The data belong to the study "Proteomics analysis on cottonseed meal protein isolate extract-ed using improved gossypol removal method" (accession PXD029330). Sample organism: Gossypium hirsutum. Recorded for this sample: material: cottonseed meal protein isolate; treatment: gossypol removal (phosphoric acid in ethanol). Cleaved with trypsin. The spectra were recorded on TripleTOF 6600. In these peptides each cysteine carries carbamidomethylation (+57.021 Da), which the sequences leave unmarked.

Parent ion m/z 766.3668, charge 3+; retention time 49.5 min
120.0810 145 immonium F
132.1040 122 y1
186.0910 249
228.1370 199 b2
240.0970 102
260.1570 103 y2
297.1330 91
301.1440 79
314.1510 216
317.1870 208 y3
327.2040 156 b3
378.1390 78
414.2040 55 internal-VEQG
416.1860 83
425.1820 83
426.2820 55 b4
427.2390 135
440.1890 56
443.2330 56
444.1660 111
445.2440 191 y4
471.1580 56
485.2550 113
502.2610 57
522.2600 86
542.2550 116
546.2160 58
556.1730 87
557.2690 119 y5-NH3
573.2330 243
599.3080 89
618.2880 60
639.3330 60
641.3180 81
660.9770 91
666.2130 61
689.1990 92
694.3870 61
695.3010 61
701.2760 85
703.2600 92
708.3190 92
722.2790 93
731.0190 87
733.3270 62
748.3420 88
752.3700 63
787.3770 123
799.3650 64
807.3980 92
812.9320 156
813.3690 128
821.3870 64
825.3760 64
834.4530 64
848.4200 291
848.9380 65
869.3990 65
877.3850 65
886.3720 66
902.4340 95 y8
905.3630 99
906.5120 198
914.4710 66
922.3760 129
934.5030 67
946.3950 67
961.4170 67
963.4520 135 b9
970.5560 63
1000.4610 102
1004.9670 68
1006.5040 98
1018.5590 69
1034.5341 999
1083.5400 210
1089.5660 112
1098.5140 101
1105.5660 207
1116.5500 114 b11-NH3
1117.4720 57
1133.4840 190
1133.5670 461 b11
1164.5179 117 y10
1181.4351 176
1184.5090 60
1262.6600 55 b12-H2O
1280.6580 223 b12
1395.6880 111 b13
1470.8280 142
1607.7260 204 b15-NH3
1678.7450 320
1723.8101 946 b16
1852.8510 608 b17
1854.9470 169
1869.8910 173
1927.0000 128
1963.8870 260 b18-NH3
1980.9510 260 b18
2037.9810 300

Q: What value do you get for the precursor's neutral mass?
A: Applying (m/z − 1.00728) × 3 yields 2296.079 Da.

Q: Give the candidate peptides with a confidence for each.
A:
1. VQVVNHNGDAVFDDNVEQGQL (99%)

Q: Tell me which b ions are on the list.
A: b2, b3, b4, b9, b11, b12, b13, b16, b17 and b18.